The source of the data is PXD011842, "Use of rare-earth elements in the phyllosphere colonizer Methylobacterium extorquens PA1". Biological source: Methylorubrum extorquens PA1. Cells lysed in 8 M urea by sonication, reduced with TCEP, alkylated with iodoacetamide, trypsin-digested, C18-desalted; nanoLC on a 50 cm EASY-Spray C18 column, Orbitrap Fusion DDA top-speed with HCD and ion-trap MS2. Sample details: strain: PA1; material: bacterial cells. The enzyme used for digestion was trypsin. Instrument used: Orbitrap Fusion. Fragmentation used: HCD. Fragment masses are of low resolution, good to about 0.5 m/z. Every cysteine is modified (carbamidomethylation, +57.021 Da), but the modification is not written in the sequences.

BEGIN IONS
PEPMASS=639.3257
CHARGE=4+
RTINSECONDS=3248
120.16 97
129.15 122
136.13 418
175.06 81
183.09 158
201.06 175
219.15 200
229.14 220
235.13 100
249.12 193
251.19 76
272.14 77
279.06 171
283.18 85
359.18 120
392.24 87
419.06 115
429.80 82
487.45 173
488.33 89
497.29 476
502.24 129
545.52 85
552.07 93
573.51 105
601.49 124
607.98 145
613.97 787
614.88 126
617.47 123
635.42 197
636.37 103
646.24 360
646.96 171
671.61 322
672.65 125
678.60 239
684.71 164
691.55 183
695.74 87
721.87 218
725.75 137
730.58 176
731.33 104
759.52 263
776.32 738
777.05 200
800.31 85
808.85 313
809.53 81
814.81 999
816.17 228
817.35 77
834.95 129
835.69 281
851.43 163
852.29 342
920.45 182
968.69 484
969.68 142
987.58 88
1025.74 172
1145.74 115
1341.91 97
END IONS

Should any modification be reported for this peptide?
None.

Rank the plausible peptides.
IDYINPHATSTPVGDDKEIEAIR - 0.99

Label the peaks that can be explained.
136.13 Imm-Y; 175.06 y1; 201.06 a2; 229.14 b2; 359.18 y3; 392.24 b3; 429.80 y7^2; 487.45 y8^2 or b4-H2O; 573.51 y10^2; 601.49 y5; 613.97 y17^3 or y11-H2O^2; 646.24 y18^3; 646.96 b12-H2O^2; 671.61 y12^2; 721.87 y13^2 or y20^3; 730.58 y6; 776.32 y21^3; 814.81 y22^3; 816.17 y15^2; 851.43 y16^2; 920.45 y17^2; 968.69 y18^2; 1145.74 y10

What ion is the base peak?
m/z 814.81: y22^3, the last 22 residues (DYINPHATSTPVGDDKEIEAIR), charge 3+.